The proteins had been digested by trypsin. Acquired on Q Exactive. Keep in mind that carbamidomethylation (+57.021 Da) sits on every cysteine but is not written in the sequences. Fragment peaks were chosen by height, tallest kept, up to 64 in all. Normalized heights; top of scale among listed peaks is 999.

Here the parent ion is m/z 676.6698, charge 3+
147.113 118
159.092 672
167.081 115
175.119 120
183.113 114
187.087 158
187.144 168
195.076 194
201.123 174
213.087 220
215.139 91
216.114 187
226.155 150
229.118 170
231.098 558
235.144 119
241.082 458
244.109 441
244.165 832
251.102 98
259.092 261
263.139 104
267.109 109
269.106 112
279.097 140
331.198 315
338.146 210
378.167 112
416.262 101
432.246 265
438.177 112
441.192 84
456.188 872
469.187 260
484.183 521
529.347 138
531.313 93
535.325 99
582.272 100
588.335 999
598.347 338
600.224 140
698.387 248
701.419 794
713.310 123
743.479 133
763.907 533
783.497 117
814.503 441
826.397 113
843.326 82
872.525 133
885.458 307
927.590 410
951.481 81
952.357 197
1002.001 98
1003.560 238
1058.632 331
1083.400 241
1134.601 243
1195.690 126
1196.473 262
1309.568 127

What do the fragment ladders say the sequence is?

The precursor sits at m/z 676.6698 with charge 3+, so the neutral mass is 2026.988 Da.

y series, read from the C-terminus, starting from water plus a proton (19.018):
y1 147.113: +128.095 = K
y2 244.165: +97.052 = P
y3 331.198: +87.033 = S
y4 432.246: +101.048 = T
y5 531.313: +99.067 = V
y6 588.335: +57.022 = G
y7 701.419: +113.084 = L/I
y8 814.503: +113.084 = L/I
y9 927.590: +113.087 = L/I
y10 1058.632: +131.042 = M
y11 1195.690: +137.058 = H
Last y ion to whole peptide (MH+): 832.30 = an open gap

Sequence with mass gaps: [832.30 Da]HMLLLGVTSPK. Leu and Ile weigh the same, so both are written L.

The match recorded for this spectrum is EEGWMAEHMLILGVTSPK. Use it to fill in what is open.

The gap of 832.30 is EEGWMAE, calculated 832.306.
The whole peptide comes to 2026.986 Da, against 2026.988 measured.

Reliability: confident
Peak identities:
147.113	y1
159.092	imm. W
183.113	int VT-H2O
201.123	int VT
216.114	int GW-CO
226.155	y2-H2O
231.098	a2
241.082	b2-H2O
244.109	int GW
244.165	y2
259.092	b2
267.109	int EH
269.106	int HM
331.198	y3
338.146	int AEH
432.246	y4
469.187	int MAEH
484.183	b4-H2O
531.313	y5
588.335	y6
598.347	y11 2+
698.387	y13 2+
701.419	y7
763.907	y14 2+
814.503	y8
885.458	y16 2+
927.590	y9
952.357	b8-H2O
1058.632	y10
1083.400	b9-H2O
1195.690	y11
1309.568	b11-H2O